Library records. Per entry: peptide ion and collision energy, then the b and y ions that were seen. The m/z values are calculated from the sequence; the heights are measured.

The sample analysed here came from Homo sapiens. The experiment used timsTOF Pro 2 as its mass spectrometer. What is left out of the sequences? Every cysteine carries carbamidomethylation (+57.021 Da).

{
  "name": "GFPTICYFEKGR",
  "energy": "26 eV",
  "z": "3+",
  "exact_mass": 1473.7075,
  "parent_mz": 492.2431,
  "mass_to_charge": [232.14,360.24,480.22,489.28,536.77,587.29,635.82,636.35,799.41,959.44,1072.52,1173.57],
  "RelativeIntensity": [247,247,774,838,505,107,451,483,623,107,999,365],
  "annotation": ["y2","y3","y7^2","y4","y8^2","y9^2","y10^2","y5","y6","y7","y8","y9"]
}

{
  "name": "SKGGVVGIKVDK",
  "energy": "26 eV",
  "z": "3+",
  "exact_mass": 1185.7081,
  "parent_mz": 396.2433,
  "mass_to_charge": [262.14,361.21,429.25,486.30,489.30,585.34,602.39,659.41,758.48,857.55],
  "RelativeIntensity": [999,854,304,362,999,145,217,984,159,739],
  "annotation": ["y2","y3","b5","y10^2","y4","b7","y5","y6","y7","y8"]
}

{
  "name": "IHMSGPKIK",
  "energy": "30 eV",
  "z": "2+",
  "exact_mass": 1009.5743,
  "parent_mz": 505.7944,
  "mass_to_charge": [251.15,260.20,382.19,388.29,469.22,485.34,526.24,542.37,629.40,751.39,760.44,864.48,897.50],
  "RelativeIntensity": [999,43,204,39,43,39,176,110,282,86,345,82,43],
  "annotation": ["b2","y2","b3","y3","b4","y4","b5","y5","y6","b7","y7","b8","y8"]
}

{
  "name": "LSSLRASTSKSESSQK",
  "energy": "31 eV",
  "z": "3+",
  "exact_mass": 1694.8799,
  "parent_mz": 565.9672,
  "mass_to_charge": [275.17,362.20,397.21,449.24,491.25,516.30,557.34,559.81,578.28,624.33,628.38,665.31,667.85,704.87,711.37,715.41,748.39,775.39,791.91,793.41,816.46,903.49,1031.58,1118.62],
  "RelativeIntensity": [292,986,331,999,493,65,208,156,506,493,71,837,84,350,266,84,389,415,227,363,272,350,65,136],
  "annotation": ["y2","y3","y7^2","y4","y9^2","b10^2","b5","b11^2","y5","b12^2","b6","y6","b13^2","y13^2","b14^2","b7","y14^2","b15^2","y15^2","y7","b8","b9","b10","b11"]
}

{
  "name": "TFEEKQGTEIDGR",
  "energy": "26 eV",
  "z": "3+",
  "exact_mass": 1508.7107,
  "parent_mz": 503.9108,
  "mass_to_charge": [232.14,249.12,347.17,460.25,461.22,502.26,507.21,566.78,589.29,631.30,690.34,704.84,747.36,875.42,1003.52],
  "RelativeIntensity": [333,389,791,513,333,805,139,819,943,430,638,833,999,652,305],
  "annotation": ["y2","b2","y3","y4","b8^2","y9^2","b4","y10^2","y5","y11^2","y6","y12^2","y7","y8","y9"]
}